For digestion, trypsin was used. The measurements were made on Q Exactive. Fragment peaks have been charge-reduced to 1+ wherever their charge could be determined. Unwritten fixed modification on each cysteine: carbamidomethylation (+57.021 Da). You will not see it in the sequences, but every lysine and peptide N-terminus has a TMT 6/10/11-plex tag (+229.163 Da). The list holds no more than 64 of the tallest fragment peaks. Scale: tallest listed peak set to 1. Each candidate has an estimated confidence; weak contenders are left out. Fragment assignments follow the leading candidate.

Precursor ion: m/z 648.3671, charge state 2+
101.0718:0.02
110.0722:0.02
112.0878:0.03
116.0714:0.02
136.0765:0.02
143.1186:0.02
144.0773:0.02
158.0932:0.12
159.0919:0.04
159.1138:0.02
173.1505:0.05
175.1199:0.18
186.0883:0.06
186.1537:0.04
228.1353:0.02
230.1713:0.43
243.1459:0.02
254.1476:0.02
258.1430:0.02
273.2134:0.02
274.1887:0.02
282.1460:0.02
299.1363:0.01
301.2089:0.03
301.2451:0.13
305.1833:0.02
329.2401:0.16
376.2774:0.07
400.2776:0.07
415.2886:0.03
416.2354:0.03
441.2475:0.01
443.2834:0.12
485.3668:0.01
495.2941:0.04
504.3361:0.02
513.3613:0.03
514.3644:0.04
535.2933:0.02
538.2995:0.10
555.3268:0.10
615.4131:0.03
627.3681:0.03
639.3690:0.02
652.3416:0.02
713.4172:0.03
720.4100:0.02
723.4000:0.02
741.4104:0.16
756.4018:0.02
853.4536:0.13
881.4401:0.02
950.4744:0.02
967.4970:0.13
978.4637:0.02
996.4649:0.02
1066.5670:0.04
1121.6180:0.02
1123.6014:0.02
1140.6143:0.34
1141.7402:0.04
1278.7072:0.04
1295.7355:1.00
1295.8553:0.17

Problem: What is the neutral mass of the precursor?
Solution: The expression (m/z − 1.00728) × 2 evaluates to 1294.720 Da.

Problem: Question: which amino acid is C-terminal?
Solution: Arginine, symbol R.

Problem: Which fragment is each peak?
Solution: y1 at 175.12 | y2 at 274.19 | y5 at 555.33 | y7 at 756.40 | y8 at 853.45 | y9 at 967.50 | b1 at 329.24 | b2 at 443.28 | b4 at 627.37 | b5 at 741.41 | b9 at 1121.62 | y1-NH3 at 158.09 | y4-NH3 at 441.25 | y5-NH3 at 538.30 | y6-NH3 at 652.34 | y9-NH3 at 950.47 | b5-H2O at 723.40 | a1 at 301.25 | a2 at 415.29 | a5 at 713.42 | p-H2O++ at 639.37 | p at 1295.74 | internal-PPS at 282.15 | internal-NPS at 299.14 | R-NH3 immonium at 112.09 | tag ion at 230.17

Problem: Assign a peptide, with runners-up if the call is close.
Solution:
* VNPSNPPSVR (confidence 0.99)

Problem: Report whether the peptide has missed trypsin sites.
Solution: No site was missed.